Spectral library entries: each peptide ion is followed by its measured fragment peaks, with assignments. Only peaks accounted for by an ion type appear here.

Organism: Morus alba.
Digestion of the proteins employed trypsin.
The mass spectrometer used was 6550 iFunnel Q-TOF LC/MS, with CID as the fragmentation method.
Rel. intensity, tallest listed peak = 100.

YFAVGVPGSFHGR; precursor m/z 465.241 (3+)
70.063 14 immonium P
72.080 37 immonium V
120.079 60 immonium F
136.076 100 immonium Y
175.117 11 y1
219.113 13 FA internal
283.143 99 a2
311.139 65 b2
327.202 12 AVGV internal
379.189 97 y7^2
382.177 44 b3
428.725 22 y8^2
457.233 32 y9^2
506.768 35 y10^2
533.283 10 y11-H2O^2
542.288 38 y11^2
757.370 70 y7
913.458 10 y9
Reliability: near certain, 99%

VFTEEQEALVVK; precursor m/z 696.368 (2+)
72.080 10 immonium V
86.094 23 immonium L/I
120.079 63 immonium F
130.084 9 y1-NH3
147.111 67 y1
201.088 10 EA internal
219.146 64 a2
246.180 59 y2
247.141 100 b2
348.195 12 b3
442.231 11 QEAL internal
529.378 9 y5
564.293 19 y10-H2O^2
573.303 21 y10^2
646.843 14 y11^2
658.416 16 y6
687.366 95 prec-H2O^2
915.507 22 y8
1044.568 33 y9
1047.498 17 b9
1145.607 29 y10
Reliability: very likely, 90%

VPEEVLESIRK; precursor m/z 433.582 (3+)
60.045 6 immonium S
70.064 21 immonium P
72.080 100 immonium V
84.044 7 immonium E-H2O
86.095 10 immonium L/I
102.055 9 immonium E
147.112 4 y1
169.132 5 a2
286.192 4 y2-NH3
356.141 11 PEE internal
455.220 7 b4
487.283 8 y8^2
503.327 10 y4
551.813 15 y9^2
600.337 65 y10^2
632.365 6 y5
Reliability: near certain, 99%